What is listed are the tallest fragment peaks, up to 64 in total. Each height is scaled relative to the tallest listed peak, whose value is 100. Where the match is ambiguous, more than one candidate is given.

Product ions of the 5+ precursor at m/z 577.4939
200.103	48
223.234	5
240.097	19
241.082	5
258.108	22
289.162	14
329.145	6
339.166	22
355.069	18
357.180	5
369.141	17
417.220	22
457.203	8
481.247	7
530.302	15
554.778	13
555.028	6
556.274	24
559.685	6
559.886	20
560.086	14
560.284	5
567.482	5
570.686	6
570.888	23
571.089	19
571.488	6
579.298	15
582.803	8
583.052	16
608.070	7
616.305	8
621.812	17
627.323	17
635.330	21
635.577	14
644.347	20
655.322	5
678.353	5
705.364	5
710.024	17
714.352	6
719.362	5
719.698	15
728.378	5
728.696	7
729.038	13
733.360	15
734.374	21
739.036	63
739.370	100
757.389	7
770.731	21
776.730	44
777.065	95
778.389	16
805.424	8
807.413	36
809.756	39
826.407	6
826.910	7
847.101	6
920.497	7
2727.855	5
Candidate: AQEQVLSTRPFADALAQVLYNLQNR with a calcium ion in place of two protons (+37.947 Da) (unlocalised) (confidence 90%)
Protein match: ATP synthase gamma chain (atpG, P17253)
Taxon: Synechocystis sp.
Peaks accounted for: 739.370 (b7-NH3+), 777.065 (y20+++ M+1), 739.036 (y19+++), 200.103 (b2+), 776.730 (y20+++), 809.756 (y21+++), 807.413 (y6+), 556.274 (b5+), 258.108 (internal-QE), 339.166 (internal-EQV-H2O), 417.220 (y3+), 644.347 (y5+), 240.097 (internal-QE-H2O), 710.024 (y18+++), 627.323 (y5-NH3+), 778.389 (y13++), 530.302 (y4+), 289.162 (y2+), 457.203 (b4+), 920.497 (y7+), 329.145 (b3+), 357.180 (internal-EQV)

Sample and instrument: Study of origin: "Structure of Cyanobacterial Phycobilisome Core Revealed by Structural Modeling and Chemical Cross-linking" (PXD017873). Sample organism: Synechocystis sp. PCC 6803 substr. GT-S. Conditions of this sample: treatment: BS3 chemical cross-linking. Protein digestion was performed with trypsin. Measured on Q Exactive HF.